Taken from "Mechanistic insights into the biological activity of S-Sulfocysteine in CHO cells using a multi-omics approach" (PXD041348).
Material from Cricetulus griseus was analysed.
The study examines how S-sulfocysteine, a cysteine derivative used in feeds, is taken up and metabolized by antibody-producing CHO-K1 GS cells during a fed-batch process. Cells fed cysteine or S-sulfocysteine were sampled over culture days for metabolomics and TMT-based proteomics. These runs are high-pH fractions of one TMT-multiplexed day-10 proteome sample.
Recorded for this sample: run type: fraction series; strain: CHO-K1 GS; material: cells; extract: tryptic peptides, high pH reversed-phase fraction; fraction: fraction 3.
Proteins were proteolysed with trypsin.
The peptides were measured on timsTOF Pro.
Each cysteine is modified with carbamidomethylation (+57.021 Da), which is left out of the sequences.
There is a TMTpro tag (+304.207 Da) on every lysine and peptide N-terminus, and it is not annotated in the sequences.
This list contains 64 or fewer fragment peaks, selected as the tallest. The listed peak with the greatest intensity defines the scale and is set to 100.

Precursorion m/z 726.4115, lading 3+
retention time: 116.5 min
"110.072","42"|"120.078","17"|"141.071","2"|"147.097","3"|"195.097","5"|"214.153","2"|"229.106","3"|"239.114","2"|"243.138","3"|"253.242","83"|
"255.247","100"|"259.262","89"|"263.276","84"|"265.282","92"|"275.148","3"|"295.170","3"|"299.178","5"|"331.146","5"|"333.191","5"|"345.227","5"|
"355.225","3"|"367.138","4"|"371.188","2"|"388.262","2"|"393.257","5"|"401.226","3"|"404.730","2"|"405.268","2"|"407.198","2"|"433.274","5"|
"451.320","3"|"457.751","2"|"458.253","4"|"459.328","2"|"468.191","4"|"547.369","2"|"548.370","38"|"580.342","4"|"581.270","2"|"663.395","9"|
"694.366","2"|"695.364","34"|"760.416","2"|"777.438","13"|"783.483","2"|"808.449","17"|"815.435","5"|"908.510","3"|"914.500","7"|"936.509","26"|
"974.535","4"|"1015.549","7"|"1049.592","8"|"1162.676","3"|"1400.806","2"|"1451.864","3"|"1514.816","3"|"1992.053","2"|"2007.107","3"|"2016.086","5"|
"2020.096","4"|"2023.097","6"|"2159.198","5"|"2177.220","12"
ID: QFDIQLLTHNDPK 0.99
Modifications: only the fixed ones; Calculated monoisotopic mass: 2176.2137 Da; Mass error: -0.5 ppm; Cleavages seen: 12 of 12; Order taken from the database: none
Fragment ions: 110.072 -> H immonium, 120.078 -> F immonium, 367.138 -> HND internal, 433.274 -> b1, 451.320 -> y1, 457.751 -> y5²⁺, 548.370 -> y2, 580.342 -> b2, 663.395 -> y3, 695.364 -> b3, 760.416 -> y4-NH3, 777.438 -> y4, 808.449 -> b4, 815.435 -> b11²⁺, 908.510 -> a5, 914.500 -> y5, 936.509 -> b5, 1015.549 -> y6, 1049.592 -> b6, 1162.676 -> b7, 1400.806 -> b9, 1514.816 -> b10, 2177.220 -> precursor